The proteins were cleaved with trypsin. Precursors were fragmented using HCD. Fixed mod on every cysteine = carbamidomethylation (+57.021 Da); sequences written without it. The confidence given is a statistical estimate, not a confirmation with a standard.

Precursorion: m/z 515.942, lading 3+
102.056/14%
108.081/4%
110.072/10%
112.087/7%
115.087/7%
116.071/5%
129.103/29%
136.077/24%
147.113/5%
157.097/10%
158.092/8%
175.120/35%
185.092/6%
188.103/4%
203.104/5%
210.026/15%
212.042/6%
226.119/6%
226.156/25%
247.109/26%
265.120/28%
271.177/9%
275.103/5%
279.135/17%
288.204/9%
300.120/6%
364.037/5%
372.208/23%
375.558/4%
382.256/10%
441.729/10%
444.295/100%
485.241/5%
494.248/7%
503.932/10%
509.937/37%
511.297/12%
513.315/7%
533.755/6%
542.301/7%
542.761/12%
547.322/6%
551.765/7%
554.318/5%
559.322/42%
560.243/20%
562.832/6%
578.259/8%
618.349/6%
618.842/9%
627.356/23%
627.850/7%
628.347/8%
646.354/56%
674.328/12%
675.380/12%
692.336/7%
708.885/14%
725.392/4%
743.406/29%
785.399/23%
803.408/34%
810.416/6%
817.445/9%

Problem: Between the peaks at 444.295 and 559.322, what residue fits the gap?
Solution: Measured gap 115.027 versus residue mass 115.027: a match to asparagine (N) with deamidation.

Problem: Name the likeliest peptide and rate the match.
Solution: EYERPKPSN[+0.9840]GVLR
Confidence: 0.99
Competing matches: none

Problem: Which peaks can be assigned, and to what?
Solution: 175.120 y1, 288.204 y2, 444.295 y4, 559.322 y5, 646.354 y6, 743.406 y7, 372.208 y7++, 562.832 y10++, 375.558 y10+++, 627.356 y11++, 708.885 y12++, 578.259 b4, 803.408 b6, 494.248 b8++, 551.765 b9++, 158.092 y1-NH3, 271.177 y2-NH3, 542.301 y5-NH3, 628.347 y6-H2O, 725.392 y7-H2O, 554.318 y10-NH3++, 618.349 y11-H2O++, 618.842 y11-NH3++, 275.103 b2-H2O, 785.399 b6-H2O, 441.729 b7-H2O++, 485.241 b8-H2O++, 542.761 b9-H2O++, 102.056 a1, 265.120 a2, 509.937 precursor-H2O+++, 129.103 int GV-CO, 157.097 int GV, 185.092 int PS, 226.156 int PK, 300.120 int PSN[+0.9840], 382.256 int RPK, 511.297 int ERPK, 112.087 imm. R-NH3, 136.077 imm. Y